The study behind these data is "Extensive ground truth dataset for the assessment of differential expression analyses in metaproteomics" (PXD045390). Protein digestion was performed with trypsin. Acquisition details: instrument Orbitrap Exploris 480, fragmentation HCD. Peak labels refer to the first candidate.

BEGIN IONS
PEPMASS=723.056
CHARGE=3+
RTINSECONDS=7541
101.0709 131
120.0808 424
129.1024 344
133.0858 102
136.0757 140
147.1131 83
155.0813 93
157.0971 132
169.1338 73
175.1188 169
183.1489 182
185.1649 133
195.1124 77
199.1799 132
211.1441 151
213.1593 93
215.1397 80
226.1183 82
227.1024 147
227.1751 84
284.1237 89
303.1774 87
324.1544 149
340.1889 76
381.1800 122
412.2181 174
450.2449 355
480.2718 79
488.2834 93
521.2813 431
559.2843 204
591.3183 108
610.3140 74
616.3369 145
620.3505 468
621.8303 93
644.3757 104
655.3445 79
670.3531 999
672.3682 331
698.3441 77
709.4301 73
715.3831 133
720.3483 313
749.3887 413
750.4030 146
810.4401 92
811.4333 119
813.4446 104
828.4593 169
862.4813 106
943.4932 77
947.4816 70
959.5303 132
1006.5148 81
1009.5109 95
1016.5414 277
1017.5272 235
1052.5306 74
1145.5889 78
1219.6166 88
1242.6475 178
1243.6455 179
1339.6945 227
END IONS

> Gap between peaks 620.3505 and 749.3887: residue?
A gap of 129.0382 fits glutamate (E), residue mass 129.0426.

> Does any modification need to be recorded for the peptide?
None to report.

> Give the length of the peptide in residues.
Peptide length = 21 residues.

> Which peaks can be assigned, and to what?
imm(F) 120.0808
a2 129.1024
int GP 155.0813
b2 157.0971
y1 175.1188
int LP-CO 183.1489
int PP 195.1124
int LP 211.1441
int PE 227.1024
int PEG 284.1237
y3 303.1774
int PPE 324.1544
int PLE 340.1889
int PSLN 412.2181
y4 450.2449
y9^2+ 480.2718
int LNFL 488.2834
y5 521.2813
int PSLNF 559.2843
y6 620.3505
y12^2+ 621.8303
y13^2+ 670.3531
int PSLNFL 672.3682
b7-NH3 698.3441
b7 715.3831
y7 749.3887
b8-H2O 810.4401
b8-NH3 811.4333
b8 828.4593
y8 862.4813
y9 959.5303
y10 1016.5414
y11 1145.5889
y12 1242.6475
y12 iso1 1243.6455
y13 1339.6945

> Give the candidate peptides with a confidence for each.
GVPSLNFLPPEGPLEVAFAGR, 0.99

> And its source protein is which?
Probable GTP-binding protein EngB (engB, Q1MM59, Rhizobium johnstonii), residues 18 to 38 (other genes whose proteins hold it: 1).

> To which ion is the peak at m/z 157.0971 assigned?
The peak at m/z 157.0971 comes from b2, that is, the first 2 residues (GV), charge 1+.

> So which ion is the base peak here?
m/z 670.3531, ion y13^2+, the last 13 residues (PPEGPLEVAFAGR), charge 2+.